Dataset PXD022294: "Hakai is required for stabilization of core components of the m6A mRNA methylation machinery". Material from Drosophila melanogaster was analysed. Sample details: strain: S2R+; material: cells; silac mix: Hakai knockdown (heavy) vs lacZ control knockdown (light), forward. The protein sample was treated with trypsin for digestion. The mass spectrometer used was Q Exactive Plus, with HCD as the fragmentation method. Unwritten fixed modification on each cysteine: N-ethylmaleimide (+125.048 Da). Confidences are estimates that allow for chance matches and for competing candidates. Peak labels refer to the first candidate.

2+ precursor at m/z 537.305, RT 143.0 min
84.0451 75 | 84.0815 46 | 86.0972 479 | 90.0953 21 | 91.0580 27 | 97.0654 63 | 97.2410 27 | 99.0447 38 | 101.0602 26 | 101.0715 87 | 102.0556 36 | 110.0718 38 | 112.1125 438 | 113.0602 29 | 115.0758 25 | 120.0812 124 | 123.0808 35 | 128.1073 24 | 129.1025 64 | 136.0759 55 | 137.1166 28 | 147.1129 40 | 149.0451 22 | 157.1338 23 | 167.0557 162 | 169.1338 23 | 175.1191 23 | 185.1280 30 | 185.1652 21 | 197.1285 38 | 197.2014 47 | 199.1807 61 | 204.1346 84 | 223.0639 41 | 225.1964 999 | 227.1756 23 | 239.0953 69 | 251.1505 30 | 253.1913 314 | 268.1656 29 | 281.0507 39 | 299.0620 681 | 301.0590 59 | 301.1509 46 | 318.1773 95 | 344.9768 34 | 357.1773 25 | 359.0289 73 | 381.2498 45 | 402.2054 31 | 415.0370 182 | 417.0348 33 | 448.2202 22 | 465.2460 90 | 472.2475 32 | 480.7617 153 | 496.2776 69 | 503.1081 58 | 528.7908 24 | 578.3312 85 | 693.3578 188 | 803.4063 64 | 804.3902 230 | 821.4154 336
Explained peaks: 147.1129: y1 +K, 204.1346: y2 +G, 318.1773: y3 +N, 465.2460: y4 +F, 578.3312: y5 +L, 693.3578: y6 +D, 821.4154: y7 +Q, 253.1913: b2 +(+26)-LL, 381.2498: b3 +Q, 496.2776: b4 +D, 129.1025: y1-H2O, 301.1509: y3-NH3, 448.2202: y4-NH3, 803.4063: y7-H2O, 804.3902: y7-NH3, 402.2054: y7-H2O(2+), 112.1125: a1, 225.1964: a2, 528.7908: p-NH3(2+), 357.1773: int. LQD, 84.0451: imm. Q-NH3, 84.0815: imm. K-NH3, 86.0972: imm. L/I, 101.0715: imm. Q, 120.0812: imm. F
Candidate sequences:
1. (+26)-LLQDLFNGK, 80%
2. another sequence or form, 20%
Measured neutral mass: 1072.595 Da